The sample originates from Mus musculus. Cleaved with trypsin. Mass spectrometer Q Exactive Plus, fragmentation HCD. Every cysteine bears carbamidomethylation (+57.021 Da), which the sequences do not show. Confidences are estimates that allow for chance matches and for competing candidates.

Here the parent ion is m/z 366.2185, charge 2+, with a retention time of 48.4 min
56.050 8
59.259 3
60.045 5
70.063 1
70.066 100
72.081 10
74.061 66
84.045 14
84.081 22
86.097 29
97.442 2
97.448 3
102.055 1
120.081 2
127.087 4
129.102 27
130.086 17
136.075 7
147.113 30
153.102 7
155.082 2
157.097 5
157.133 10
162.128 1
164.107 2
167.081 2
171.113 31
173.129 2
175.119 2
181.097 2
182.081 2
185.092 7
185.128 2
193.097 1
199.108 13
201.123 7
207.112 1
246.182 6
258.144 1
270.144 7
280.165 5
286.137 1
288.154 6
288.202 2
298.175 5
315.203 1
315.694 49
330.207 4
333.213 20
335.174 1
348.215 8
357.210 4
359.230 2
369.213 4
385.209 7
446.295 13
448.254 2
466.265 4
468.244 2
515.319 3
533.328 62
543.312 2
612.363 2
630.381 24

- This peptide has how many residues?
  It has 7 residues.

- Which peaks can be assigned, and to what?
  60.045 -> imm S, 70.066 -> imm P, 72.081 -> imm V, 74.061 -> a1, 84.081 -> imm K-NH3, 86.097 -> imm L/I, 129.102 -> y1-H2O, 130.086 -> y1-NH3, 147.113 -> y1, 157.097 -> PS-CO internal, 167.081 -> PS-H2O internal, 171.113 -> a2, 173.129 -> SL-CO internal, 181.097 -> b2-H2O, 185.092 -> PS internal, 199.108 -> b2, 201.123 -> SL internal, 246.182 -> y2, 258.144 -> a3, 270.144 -> SLS-H2O internal, 280.165 -> PSL-H2O internal, 286.137 -> b3, 288.154 -> SLS internal, 298.175 -> PSL internal, 315.203 -> y3-H2O, 315.694 -> y6^2, 333.213 -> y3, 357.210 -> parent-H2O^2, 385.209 -> PSLS internal, 446.295 -> y4, 468.244 -> b5-H2O, 515.319 -> y5-H2O, 533.328 -> y5, 630.381 -> y6

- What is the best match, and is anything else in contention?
  TPSLSVK
Probability correct: 99%

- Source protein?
  G protein-regulated inducer of neurite outgrowth 3 (Gprin3, Q8BWS5), residues 612 to 618; it is shared, with other genes numbering 7.

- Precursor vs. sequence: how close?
  By calculation the m/z is 366.2185, which means an error of -0.1 ppm.